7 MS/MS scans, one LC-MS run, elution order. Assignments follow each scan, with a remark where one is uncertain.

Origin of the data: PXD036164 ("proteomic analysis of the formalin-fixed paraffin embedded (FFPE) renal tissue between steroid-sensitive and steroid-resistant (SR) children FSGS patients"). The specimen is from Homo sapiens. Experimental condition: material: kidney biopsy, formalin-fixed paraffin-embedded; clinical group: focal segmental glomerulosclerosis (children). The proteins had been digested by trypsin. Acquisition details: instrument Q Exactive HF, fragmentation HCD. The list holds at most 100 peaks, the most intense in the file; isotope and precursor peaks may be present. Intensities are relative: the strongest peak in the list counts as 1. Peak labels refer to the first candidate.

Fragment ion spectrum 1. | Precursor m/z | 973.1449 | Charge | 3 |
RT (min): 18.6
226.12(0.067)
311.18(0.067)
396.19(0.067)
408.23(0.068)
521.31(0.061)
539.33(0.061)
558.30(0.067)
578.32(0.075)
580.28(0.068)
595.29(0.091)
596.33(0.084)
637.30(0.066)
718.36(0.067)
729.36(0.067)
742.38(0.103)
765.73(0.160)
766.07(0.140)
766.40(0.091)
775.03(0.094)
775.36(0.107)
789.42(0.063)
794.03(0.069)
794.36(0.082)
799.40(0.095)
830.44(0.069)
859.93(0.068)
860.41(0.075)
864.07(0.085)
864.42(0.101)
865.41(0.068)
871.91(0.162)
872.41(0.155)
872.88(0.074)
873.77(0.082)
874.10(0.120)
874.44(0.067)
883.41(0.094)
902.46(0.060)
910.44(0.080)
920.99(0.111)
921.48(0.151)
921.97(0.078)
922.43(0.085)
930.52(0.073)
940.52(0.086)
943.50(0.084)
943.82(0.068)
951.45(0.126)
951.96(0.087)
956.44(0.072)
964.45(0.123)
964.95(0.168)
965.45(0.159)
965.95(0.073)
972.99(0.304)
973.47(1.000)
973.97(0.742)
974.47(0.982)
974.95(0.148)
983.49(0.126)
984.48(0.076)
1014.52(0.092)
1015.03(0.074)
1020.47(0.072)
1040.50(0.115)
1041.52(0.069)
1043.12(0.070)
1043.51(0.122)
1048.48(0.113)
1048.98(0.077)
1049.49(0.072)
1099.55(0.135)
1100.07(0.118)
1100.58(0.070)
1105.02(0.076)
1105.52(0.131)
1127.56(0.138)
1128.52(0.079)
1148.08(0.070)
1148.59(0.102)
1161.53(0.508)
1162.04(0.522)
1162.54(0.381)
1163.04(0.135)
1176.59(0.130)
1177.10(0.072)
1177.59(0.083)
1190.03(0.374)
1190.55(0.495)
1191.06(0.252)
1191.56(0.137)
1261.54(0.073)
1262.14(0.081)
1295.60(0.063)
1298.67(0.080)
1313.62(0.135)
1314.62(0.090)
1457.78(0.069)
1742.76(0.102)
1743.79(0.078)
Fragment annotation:
| m/z | ion |
|---|---|
| 226.12 | internal AGP |
| 311.18 | b4-H2O |
| 408.23 | b5-H2O |
| 521.31 | b6-H2O |
| 539.33 | b6 |
| 558.30 | y6 |
| 578.32 | b7-H2O |
| 742.38 | y8 |
| 799.40 | y9 |
| 983.49 | y11 |
| 1040.50 | y12 |
| 1048.48 | y24 2+ |
| 1048.98 | y24 2+ M+1 |
| 1049.49 | y24 2+ M+2 |
| 1105.02 | y25 2+ |
| 1105.52 | y25 2+ M+1 |
| 1127.56 | y13 |
| 1161.53 | y26 2+ |
| 1190.03 | y27 2+ |
| 1295.60 | y15-H2O |
| 1313.62 | y15 |
| 1314.62 | y15 M+1 |
Best hit: GLTGPIGP(ox)P(ox)GP(ox)AGAP(ox)GDKGESGPSGP(ox)AGPTGAR
Estimated probability: 0.35

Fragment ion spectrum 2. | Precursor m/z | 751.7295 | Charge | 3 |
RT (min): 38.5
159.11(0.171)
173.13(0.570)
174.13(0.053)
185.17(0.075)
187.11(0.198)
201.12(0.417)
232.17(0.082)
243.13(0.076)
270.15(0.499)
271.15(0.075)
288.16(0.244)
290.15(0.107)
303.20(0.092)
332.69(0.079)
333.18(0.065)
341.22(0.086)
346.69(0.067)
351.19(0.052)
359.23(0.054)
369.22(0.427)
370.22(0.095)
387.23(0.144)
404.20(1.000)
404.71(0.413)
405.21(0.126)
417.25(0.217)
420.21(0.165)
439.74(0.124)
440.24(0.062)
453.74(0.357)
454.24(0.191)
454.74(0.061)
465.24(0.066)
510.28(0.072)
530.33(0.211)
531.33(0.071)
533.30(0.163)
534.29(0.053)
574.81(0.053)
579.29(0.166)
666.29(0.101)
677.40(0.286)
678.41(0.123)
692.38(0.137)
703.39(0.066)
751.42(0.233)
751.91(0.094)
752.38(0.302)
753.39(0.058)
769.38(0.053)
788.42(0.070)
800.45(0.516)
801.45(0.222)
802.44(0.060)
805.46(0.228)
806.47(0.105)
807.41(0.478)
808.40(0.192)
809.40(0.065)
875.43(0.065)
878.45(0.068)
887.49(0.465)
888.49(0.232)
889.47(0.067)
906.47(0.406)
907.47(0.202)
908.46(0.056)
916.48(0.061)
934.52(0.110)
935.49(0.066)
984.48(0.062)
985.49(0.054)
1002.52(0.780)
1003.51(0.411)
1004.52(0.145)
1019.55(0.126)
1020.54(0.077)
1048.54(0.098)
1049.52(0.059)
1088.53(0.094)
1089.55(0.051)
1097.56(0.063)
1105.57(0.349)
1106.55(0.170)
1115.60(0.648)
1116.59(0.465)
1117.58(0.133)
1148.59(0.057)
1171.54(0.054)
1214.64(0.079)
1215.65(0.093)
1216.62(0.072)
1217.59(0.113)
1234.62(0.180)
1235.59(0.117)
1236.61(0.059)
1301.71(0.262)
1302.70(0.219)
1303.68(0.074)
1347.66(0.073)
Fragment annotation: no ion series assigned
Best hit: unknown

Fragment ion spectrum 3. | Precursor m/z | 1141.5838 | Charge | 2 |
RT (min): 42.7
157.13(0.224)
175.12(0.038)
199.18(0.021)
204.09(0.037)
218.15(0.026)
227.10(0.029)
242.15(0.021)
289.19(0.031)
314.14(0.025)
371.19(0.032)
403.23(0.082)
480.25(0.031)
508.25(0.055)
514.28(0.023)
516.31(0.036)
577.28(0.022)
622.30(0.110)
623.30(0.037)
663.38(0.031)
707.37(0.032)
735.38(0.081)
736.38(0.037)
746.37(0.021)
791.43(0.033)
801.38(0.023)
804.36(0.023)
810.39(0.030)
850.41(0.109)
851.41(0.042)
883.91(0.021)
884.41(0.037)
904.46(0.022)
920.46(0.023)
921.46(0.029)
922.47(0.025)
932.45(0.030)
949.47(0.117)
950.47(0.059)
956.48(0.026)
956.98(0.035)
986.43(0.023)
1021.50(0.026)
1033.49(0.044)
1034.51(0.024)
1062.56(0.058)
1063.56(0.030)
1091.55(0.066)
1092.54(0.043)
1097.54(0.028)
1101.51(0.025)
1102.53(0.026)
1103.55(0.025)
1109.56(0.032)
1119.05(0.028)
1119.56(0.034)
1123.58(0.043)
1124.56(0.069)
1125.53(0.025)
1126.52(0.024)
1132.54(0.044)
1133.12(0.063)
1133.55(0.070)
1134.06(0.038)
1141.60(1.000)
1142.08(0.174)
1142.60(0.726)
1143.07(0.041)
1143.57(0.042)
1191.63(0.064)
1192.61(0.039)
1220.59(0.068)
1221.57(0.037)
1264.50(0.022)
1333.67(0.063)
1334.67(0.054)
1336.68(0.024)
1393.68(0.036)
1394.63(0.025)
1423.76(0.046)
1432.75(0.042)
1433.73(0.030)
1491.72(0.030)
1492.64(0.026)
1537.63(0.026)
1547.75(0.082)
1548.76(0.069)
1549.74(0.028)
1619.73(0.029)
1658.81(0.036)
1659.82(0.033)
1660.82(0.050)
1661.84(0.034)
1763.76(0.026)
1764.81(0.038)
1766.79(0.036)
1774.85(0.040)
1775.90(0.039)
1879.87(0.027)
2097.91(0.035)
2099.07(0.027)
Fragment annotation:
| m/z | ion |
|---|---|
| 218.15 | y2 |
| 289.19 | y3 |
| 403.23 | y4 |
| 516.31 | y5 |
| 663.38 | y6 |
| 746.37 | b13 2+ |
| 791.43 | y7 |
| 801.38 | b14-H2O 2+ |
| 810.39 | b14 2+ |
| 850.41 | b7 |
| 851.41 | b7 M+1 |
| 883.91 | b15 2+ |
| 884.41 | b15 2+ M+1 |
| 932.45 | b8-NH3 |
| 949.47 | b8 |
| 950.47 | b8 M+1 |
| 1034.51 | y9 |
| 1062.56 | b9 |
| 1063.56 | b9 M+1 |
| 1091.55 | y10 |
| 1220.59 | y11 |
| 1333.67 | y12 |
| 1334.67 | y12 M+1 |
| 1432.75 | y13 |
| 1491.72 | b13 |
Best hit: LGEH(cam)NIEVLEGNEQFINAAK
Estimated probability: 0.50
Alternatives: (cam)-LGEHNIEVLEGNEQFINAAK, 0.10; LGE(cam)HNIEVLEGNEQFINAAK, 0.05
Localization is not certain.

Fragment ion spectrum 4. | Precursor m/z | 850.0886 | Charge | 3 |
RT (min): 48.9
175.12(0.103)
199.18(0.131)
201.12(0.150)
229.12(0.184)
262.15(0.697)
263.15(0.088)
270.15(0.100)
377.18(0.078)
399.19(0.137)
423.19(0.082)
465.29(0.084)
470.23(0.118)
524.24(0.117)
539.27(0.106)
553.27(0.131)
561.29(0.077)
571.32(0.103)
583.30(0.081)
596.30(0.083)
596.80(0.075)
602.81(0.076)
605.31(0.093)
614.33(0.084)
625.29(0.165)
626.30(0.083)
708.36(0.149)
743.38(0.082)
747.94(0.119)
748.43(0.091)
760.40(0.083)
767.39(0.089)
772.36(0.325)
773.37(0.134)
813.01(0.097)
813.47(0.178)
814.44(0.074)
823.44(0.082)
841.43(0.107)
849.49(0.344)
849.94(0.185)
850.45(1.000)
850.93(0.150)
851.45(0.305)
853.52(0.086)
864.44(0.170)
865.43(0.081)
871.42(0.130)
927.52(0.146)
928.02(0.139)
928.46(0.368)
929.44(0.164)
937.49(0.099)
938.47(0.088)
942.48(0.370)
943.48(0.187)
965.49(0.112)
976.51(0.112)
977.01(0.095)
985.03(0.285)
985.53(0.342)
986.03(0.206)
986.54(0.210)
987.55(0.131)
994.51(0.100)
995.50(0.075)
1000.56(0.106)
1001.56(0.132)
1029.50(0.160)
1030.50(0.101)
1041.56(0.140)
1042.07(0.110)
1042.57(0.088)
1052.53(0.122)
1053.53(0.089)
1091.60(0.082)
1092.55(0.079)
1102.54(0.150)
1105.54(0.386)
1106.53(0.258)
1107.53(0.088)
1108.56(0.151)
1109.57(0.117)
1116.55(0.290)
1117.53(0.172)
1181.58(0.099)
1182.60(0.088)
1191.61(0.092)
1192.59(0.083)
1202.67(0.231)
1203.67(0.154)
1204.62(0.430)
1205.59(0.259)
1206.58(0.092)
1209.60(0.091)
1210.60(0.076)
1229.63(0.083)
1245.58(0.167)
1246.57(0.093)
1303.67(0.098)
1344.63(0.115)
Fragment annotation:
| m/z | ion |
|---|---|
| 423.19 | y3 |
| 524.24 | y4 |
| 553.27 | b10 2+ |
| 561.29 | y5-CH4SO |
| 602.81 | b11 2+ |
| 614.33 | b5 |
| 625.29 | y5 |
| 626.30 | y5 M+1 |
| 708.36 | b13-NH3 2+ |
| 772.36 | y6 |
| 773.37 | y6 M+1 |
| 871.42 | y7 |
| 928.46 | y8 |
| 942.48 | b9 |
| 943.48 | b9 M+1 |
| 1029.50 | y9 |
| 1030.50 | y9 M+1 |
| 1052.53 | y10-CH4SO |
| 1053.53 | y10-CH4SO M+1 |
| 1105.54 | b10 |
| 1116.55 | y10 |
| 1181.58 | y11-CH4SO |
| 1182.60 | y11-CH4SO M+1 |
| 1192.59 | b22-H2O 2+ |
| 1204.62 | b11 |
| 1245.58 | y11 |
| 1246.57 | y11 M+1 |
| 1303.67 | b12 |
| 1344.63 | y12 |
Best hit: IK(me)WGDAGAEYVVESTGVFTTM(ox)EK
Estimated probability: 0.65
Alternatives: IKWGD(me)AGAEYVVESTGVFTTM(ox)EK, 0.20
Localization is not certain.
Protein: Glyceraldehyde-3-phosphate dehydrogenase (GAPDH, P04406)

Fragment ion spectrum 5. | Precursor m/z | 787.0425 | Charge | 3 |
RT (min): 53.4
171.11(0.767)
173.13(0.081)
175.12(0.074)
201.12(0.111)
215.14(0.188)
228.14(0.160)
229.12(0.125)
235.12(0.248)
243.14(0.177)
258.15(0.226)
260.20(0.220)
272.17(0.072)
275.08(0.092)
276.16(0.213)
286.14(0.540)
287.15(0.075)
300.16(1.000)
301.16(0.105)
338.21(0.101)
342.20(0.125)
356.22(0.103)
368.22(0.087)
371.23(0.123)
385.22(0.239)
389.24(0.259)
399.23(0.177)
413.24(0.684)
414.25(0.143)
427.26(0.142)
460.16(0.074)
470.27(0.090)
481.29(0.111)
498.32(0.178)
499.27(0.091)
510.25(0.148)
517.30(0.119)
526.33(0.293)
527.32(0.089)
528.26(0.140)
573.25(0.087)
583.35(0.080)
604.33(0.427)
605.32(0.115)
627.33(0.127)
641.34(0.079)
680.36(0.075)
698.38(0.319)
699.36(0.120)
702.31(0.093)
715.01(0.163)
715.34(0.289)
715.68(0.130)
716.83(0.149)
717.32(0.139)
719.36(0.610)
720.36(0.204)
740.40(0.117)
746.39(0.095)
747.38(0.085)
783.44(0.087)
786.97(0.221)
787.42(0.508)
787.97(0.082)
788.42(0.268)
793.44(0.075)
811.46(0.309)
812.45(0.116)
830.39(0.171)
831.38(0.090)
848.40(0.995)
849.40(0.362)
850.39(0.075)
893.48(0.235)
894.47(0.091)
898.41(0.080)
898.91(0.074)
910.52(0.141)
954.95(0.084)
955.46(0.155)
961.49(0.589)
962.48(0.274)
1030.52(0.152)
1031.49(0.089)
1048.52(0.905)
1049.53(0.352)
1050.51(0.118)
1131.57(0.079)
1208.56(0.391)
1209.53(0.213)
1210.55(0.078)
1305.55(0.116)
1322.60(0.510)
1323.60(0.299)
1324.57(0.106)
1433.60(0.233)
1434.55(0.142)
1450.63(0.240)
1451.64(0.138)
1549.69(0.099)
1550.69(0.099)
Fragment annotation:
| m/z | ion |
|---|---|
| 260.20 | y2 |
| 286.14 | a3 |
| 287.15 | a3 M+1 |
| 371.23 | y3-H2O |
| 389.24 | y3 |
| 715.01 | y17 3+ |
| 715.34 | y17 3+ M+1 |
| 715.68 | y17 3+ M+2 |
| 746.39 | y6 |
| 893.48 | y7 |
| 898.41 | y14 2+ |
| 898.91 | y14 2+ M+1 |
| 954.95 | y15 2+ |
| 955.46 | y15 2+ M+1 |
| 1030.52 | y8 |
| 1131.57 | y9 |
Best hit: TDPHLC(cam)DFLETHFLDEEVK(me)
Estimated probability: 0.30
Alternatives: TDPHLC(cam)DFLETHFLDEE(me)VK, 0.05
Localization is not certain.

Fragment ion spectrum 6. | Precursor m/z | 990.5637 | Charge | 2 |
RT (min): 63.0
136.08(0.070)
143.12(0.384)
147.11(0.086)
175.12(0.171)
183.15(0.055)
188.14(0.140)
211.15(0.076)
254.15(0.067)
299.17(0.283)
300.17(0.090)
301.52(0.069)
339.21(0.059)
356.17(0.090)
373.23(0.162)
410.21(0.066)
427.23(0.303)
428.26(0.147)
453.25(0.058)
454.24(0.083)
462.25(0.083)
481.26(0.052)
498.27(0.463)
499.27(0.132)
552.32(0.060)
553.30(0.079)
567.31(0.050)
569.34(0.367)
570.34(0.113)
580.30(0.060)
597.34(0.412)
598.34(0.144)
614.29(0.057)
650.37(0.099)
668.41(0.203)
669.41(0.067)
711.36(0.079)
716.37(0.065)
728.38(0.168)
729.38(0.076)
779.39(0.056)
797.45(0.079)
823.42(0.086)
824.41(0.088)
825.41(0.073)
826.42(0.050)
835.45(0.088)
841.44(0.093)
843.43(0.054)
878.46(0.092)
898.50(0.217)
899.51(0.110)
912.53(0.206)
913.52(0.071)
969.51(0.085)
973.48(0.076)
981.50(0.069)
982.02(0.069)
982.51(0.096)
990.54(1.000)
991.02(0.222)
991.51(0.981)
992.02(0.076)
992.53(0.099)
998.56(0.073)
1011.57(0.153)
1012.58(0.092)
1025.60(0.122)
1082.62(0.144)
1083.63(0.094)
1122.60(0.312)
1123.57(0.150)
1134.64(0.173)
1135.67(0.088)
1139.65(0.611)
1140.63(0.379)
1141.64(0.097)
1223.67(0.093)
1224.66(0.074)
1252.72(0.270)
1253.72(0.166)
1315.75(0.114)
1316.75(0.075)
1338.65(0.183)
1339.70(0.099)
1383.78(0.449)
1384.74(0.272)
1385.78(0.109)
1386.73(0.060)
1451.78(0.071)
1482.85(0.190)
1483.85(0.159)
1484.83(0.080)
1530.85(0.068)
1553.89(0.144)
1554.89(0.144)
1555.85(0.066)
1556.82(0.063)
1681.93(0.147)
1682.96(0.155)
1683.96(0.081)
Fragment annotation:
| m/z | ion |
|---|---|
| 143.12 | a1 |
| 175.12 | y1 |
| 299.17 | b2 |
| 373.23 | y3 |
| 410.21 | b3-NH3 |
| 427.23 | b3 |
| 498.27 | b4 |
| 499.27 | b4 M+1 |
| 552.32 | y5-NH3 |
| 569.34 | y5 |
| 570.34 | y5 M+1 |
| 580.30 | b5-NH3 |
| 597.34 | b5 |
| 598.34 | b5 M+1 |
| 668.41 | y6 |
| 711.36 | b6-NH3 |
| 728.38 | b6 |
| 729.38 | b6 M+1 |
| 797.45 | y7 |
| 898.50 | b8 |
| 899.51 | b8 M+1 |
| 969.51 | b9 |
| 1011.57 | y9 |
| 1012.58 | y9 M+1 |
| 1082.62 | b10 |
| 1083.63 | b10 M+1 |
| 1122.60 | y11-NH3 |
| 1139.65 | y11 |
| 1252.72 | y12 |
| 1253.72 | y12 M+1 |
| 1383.78 | y13 |
| 1482.85 | y14 |
| 1483.85 | y14 M+1 |
| 1553.89 | y15 |
| 1554.89 | y15 M+1 |
| 1681.93 | y16 |
Best hit: (cam)-LQQAVMLGALTEVPVPTR
Estimated probability: 0.75

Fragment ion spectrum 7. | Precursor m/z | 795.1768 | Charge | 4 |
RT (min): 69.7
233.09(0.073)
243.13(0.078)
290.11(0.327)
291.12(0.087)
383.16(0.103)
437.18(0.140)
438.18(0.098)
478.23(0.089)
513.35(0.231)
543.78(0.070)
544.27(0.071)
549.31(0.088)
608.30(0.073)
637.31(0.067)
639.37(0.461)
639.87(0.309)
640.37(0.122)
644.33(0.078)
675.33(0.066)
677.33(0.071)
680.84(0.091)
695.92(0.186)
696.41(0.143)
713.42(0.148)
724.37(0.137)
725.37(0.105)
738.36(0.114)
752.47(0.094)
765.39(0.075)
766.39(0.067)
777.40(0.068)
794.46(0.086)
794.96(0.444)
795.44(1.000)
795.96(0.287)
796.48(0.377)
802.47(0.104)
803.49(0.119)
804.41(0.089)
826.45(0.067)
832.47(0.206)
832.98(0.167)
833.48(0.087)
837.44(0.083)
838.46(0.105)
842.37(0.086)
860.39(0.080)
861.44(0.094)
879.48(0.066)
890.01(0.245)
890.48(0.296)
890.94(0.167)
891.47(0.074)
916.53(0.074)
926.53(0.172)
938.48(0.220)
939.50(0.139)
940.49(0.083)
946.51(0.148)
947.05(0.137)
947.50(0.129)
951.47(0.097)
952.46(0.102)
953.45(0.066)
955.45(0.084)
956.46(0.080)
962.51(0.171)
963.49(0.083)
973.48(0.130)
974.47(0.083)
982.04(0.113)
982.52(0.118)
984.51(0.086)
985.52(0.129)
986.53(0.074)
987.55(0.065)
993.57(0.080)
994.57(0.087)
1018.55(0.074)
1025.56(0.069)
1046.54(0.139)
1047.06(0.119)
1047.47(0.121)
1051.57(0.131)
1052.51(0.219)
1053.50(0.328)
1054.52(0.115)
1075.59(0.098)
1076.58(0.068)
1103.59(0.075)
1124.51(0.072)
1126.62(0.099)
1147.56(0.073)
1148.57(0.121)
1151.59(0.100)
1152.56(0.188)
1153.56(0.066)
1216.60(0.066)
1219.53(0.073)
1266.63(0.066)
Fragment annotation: no ion series assigned
Best hit: no confident match